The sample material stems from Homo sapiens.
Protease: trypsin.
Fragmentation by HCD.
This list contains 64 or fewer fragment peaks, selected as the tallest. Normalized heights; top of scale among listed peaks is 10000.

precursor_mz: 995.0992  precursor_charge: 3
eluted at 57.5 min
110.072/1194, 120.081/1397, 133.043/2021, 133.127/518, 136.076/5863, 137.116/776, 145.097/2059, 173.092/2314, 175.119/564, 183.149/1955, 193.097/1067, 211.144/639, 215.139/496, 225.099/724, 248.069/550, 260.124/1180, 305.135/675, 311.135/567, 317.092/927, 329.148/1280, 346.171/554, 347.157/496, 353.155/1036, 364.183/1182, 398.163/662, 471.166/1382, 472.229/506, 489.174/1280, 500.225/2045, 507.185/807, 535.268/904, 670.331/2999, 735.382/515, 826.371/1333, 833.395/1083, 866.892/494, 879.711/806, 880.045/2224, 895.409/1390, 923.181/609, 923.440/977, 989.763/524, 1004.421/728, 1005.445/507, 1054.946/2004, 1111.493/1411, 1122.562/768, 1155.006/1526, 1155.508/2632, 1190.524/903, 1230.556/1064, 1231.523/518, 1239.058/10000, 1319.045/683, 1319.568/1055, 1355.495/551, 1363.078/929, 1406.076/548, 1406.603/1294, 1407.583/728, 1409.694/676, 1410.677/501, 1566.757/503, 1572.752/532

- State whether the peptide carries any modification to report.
  Yes: carbamidomethylation on C5, carbamidomethylation on C11, carbamidomethylation on C13, carbamidomethylation on C20 and carbamidomethylation on C23.

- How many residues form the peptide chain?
  Length: 26 residues.

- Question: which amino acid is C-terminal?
  It is arginine (R).

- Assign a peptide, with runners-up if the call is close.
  {"TASSC(cam)PASLTC(cam)DC(cam)YATDKVC(cam)SIC(cam)LSR": "very strong"}

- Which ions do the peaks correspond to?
  175.119 y1+ | 535.268 y4+ | 735.382 y6+ | 895.409 y7+ | 1122.562 y9+ | 1409.694 y12+ | 1572.752 y13+ | 866.892 y14++ | 1004.421 y16++ | 1054.946 y17++ | 1111.493 y18++ | 1155.006 y19++ | 1190.524 y20++ | 1239.058 y21++ | 1319.045 y22++ | 1406.076 y24++ | 173.092 b2+ | 260.124 b3+ | 347.157 b4+ | 507.185 b5+ | 1230.556 y21-NH3++ | 329.148 b4-H2O+ | 489.174 b5-H2O+ | 145.097 a2+ | 215.139 internal LT | 248.069 internal SC(cam) | 133.043 immonium C(cam) | 136.076 immonium Y | 1155.508 y19++ isotope